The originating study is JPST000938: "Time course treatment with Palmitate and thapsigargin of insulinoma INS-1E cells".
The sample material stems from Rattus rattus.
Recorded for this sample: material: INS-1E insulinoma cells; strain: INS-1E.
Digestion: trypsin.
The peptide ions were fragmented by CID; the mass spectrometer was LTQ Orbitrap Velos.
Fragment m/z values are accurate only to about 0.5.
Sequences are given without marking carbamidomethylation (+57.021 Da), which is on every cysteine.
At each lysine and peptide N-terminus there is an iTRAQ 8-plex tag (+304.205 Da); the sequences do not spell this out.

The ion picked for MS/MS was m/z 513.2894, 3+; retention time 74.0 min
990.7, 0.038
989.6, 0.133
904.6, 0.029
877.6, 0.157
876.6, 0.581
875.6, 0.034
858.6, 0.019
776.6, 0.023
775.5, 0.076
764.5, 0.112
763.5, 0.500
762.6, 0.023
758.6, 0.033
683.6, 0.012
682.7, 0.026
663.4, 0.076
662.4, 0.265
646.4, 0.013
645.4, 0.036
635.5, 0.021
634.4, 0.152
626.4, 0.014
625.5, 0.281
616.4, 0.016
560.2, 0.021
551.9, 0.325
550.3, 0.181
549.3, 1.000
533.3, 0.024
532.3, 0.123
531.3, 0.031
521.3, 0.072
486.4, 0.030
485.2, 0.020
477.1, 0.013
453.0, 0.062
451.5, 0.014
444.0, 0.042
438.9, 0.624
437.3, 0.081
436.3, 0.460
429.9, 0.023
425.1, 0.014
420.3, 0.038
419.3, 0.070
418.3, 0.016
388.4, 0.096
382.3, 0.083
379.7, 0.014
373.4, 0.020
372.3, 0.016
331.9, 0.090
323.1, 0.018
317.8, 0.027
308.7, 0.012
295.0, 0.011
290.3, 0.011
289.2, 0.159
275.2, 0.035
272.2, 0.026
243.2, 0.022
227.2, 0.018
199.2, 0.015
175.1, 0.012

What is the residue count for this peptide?
It has 10 residues.

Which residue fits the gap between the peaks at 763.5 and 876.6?
A gap of 113.1 fits leucine or isoleucine (L/I), residue mass 113.1.

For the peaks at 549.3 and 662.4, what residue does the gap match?
The match is leucine or isoleucine (L/I): gap 113.1, residue mass 113.1.

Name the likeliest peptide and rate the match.
DTLELLLM(ox)NR
Confidence: 0.99

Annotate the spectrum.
{"y2-NH3": 272.2, "y4++": 275.2, "y2": 289.2, "y5++": 331.9, "b4++": 382.3, "y6++": 388.4, "y3-NH3": 419.3, "b5-H2O++": 429.9, "y3": 436.3, "y3 M+1": 437.3, "b5++": 438.9, "y7++": 453.0, "b6-H2O++": 486.4, "b2": 521.3, "y4-H2O": 531.3, "y4-NH3": 532.3, "y4-NH3 M+1": 533.3, "y4": 549.3, "y4 M+1": 550.3, "b7++": 551.9, "b8++": 625.5, "b3": 634.4, "b3 M+1": 635.5, "y5-NH3": 645.4, "y5-NH3 M+1": 646.4, "y5": 662.4, "y5 M+1": 663.4, "b4": 763.5, "b4 M+1": 764.5, "y6": 775.5, "y6 M+1": 776.6, "b5": 876.6, "b5 M+1": 877.6, "y7": 904.6, "b6": 989.6, "b6 M+1": 990.7}

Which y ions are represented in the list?
y2, y3, y4, y5, y6 and y7.

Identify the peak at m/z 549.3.
mz=549.3; ion=y4; description=the last 4 residues (LMNR), charge 1+

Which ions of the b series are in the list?
b2, b3, b4, b5, b6, b7 and b8.

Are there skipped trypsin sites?
There are none.